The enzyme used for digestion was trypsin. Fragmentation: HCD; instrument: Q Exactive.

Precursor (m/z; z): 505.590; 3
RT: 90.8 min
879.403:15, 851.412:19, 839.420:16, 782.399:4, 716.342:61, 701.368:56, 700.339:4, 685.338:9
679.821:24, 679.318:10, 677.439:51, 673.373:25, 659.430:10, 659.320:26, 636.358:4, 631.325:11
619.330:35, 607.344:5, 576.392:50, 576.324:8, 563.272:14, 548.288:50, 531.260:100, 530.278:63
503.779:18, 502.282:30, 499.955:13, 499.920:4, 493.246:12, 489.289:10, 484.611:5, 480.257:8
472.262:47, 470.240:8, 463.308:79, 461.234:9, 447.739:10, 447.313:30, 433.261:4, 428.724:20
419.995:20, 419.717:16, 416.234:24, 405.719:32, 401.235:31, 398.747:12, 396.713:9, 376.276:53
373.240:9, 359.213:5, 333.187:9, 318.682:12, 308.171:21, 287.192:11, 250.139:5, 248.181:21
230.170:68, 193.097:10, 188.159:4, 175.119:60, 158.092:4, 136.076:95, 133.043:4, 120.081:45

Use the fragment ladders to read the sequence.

Precursor: m/z 505.590; charge: 3+; neutral mass: 1513.748 Da.

Reading from the C-terminal end, the y series starts at water plus a proton (19.018):
y1 175.119: +156.101 = R
y? 489.289: +314.170 = an unread stretch
y? 636.358: +147.069 = F
Remaining mass between the last y ion and MH+: 878.40 = an unread stretch

b series, N-terminal residue first, counted from a proton (1.007):
b1 287.192: +286.185 = G with the terminal +229.16
b2 401.235: +114.043 = N
b3 530.278: +129.043 = E
b4 659.320: +129.042 = E
b5 716.342: +57.022 = G
b6 879.403: +163.061 = Y

These singly charged ions give only part of the sequence: [TMT6plex]-GNEEGYF[314.170 Da]R.

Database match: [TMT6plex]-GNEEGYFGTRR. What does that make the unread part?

314.170 Da is GTR, whose residues add up to 314.170.
Calculated mass 1513.748 Da; observed 1513.748 Da.

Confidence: secure, 99%
Fragment assignments:
175.119 → y1
489.289 → y4
636.358 → y5
318.682 → y5(2+)
428.724 → y7(2+)
493.246 → y8(2+)
287.192 → b1
401.235 → b2
530.278 → b3
659.320 → b4
716.342 → b5
879.403 → b6
158.092 → y1-17
472.262 → y4-17
619.330 → y5-17
782.399 → y6-17
839.420 → y7-17
419.717 → y7-18(2+)
373.240 → a2
502.282 → a3
631.325 → a4
851.412 → a6
120.081 → immonium F
136.076 → immonium Y
230.170 → tag ion